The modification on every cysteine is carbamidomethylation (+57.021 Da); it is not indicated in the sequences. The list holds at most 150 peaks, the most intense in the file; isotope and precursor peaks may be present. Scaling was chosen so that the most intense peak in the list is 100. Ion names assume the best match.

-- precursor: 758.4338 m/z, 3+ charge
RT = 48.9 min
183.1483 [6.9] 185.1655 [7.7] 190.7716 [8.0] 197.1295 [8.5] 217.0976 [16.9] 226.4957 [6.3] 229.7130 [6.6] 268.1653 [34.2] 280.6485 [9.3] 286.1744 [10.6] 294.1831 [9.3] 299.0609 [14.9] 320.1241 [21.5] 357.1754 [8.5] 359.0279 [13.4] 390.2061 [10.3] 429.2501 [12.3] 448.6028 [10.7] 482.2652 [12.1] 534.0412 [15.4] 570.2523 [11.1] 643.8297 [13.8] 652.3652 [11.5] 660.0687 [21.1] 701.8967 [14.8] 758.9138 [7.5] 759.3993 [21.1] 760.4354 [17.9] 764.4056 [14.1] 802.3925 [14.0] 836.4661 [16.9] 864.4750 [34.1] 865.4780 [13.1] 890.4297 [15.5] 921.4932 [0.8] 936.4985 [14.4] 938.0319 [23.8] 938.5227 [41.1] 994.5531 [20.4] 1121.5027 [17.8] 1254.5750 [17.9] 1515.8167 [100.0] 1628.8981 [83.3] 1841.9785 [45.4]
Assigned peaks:
1515.82 → y(16)+
1628.90 → y(17)+ +L
864.48 → y(18)++ +V
938.03 → y(19)++ +F
994.55 → y(20)++ +I
286.17 → b(3)+ +VSV
836.47 → b(18)++
268.17 → b(3)-H2O+
Top hit: VSVIFVLGGPGSGKGTQSDKLVK (prob. 90%)
Modified residues: none; Monoisotopic mass: 2272.2791 Da; Bonds covered: 6 of 22; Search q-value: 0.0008; From protein: Uridylate kinase (URA6, Q59KZ3); Location: 90-112; Organism: Candida albicans; Precursor neutral mass: 2272.280 Da; Residues whose order the peaks leave open: V1-V3, G8-S18, D19-K23

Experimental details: Biological source: Candida albicans. Conditions of this sample: strain: T0; genotype: wild type; material: cells; medium: YPD; time: exponential phase (OD 1.0-1.5). Proteins were subjected to digestion with trypsin. The measurements were made on Q Exactive.